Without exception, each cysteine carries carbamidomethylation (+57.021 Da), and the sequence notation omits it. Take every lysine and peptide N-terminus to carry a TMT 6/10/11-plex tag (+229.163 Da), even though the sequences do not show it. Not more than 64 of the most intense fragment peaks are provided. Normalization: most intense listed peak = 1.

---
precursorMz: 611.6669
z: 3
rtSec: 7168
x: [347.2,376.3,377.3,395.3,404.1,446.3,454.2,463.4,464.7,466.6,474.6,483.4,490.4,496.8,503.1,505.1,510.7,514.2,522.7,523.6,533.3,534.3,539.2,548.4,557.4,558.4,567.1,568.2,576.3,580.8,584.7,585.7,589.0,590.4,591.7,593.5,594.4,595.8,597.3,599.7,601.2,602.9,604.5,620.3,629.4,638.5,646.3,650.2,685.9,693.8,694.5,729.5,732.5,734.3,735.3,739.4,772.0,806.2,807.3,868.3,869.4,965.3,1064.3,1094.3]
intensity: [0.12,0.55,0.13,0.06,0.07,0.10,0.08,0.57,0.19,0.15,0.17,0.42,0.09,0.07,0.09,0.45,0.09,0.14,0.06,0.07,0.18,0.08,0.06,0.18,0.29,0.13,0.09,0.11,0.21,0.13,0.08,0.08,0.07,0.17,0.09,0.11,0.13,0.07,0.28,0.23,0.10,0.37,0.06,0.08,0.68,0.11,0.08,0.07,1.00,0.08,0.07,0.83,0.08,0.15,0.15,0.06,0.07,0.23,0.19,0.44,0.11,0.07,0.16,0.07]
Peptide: SGVYTMPEYLSK (prob. 99%)
Elemental formula: C78[13C]8H135N15[15N]2O24S
Theoretical neutral mass: 1831.9796 Da
Explained intensity: 46%
Bonds covered: 5 of 11
Observed mass: 1831.979 Da
Order not shown by the fragments: S1-Y4, T5-E8
Interpreted peaks:
y1+	376.3
y2+	463.4
y3+	576.3
y4+	739.4
y8++	599.7
b8+	1094.3
b9++	629.4
b10++	685.9
b11++	729.5
y2-NH3+	446.3
b9-H2O++	620.3
y6++ or b7++	483.4
y5+ or b6+	868.3
y1+ iso1	377.3

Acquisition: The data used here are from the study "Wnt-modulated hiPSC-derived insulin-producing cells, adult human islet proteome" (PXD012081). Material from Homo sapiens was analysed. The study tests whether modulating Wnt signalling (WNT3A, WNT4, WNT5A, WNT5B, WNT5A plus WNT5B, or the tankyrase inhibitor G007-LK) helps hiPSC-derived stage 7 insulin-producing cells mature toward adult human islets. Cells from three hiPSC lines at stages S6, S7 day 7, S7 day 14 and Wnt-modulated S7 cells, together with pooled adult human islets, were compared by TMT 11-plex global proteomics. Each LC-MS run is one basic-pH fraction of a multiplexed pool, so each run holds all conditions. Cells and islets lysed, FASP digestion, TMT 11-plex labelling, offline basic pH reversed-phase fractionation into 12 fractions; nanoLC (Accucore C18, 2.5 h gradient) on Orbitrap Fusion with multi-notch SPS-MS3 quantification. Proteins were cut into peptides with trypsin. Mass spectrometer: Orbitrap Fusion. Fragmentation method: CID. The fragment scans are low resolution (about ±0.5 m/z).